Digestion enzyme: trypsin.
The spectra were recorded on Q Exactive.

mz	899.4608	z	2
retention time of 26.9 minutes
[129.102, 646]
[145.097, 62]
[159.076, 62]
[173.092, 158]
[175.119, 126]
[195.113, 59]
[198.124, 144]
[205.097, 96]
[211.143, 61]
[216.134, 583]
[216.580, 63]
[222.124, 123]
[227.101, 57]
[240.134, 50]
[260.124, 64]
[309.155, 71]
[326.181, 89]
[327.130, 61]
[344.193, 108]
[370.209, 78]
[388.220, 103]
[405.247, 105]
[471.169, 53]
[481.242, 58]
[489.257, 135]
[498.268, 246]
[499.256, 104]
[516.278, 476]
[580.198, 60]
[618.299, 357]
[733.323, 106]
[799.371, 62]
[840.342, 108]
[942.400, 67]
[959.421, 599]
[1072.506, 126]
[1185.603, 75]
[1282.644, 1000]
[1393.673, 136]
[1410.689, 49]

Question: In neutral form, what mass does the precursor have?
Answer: Mass (neutral) 1796.907 Da, computed as (m/z − 1.00728) × 2.

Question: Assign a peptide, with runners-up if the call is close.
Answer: TASKQPLLPEDEWQR [near certain]

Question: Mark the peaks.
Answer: 1282.644 [y10], 959.421 [y7], 216.134 [internal SK], 516.278 [b5], 618.299 [y4], 498.268 [b5-18], 173.092 [b2], 198.124 [internal SK-18], 1393.673 [y11-17], 489.257 [y3], 175.119 [y1], 1072.506 [y8], 344.193 [internal SKQ], 733.323 [y5], 499.256 [b5-17], 388.220 [b4], 326.181 [internal SKQ-18], 370.209 [b4-18], 942.400 [y7-17], 260.124 [b3], 159.076 [internal AS], 145.097 [a2], 211.143 [internal PL], 227.101 [internal PE], 471.169 [internal PEDE]

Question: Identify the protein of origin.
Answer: Eukaryotic translation initiation factor 3 subunit H (AA0117_g62, A0A4Q4NXM7, Alternaria alternata), residues 302 to 316 (other genes whose proteins hold it: 1).

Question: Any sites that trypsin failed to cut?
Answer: Cleavage was missed after K4, for a total of 1.

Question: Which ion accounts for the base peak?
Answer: m/z 1282.644 is labelled y10, which refers to the last 10 residues (PLLPEDEWQR), charge 1+.

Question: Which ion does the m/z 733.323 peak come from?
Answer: The peak at m/z 733.323 is the ion y5, which here means the last 5 residues (DEWQR), charge 1+.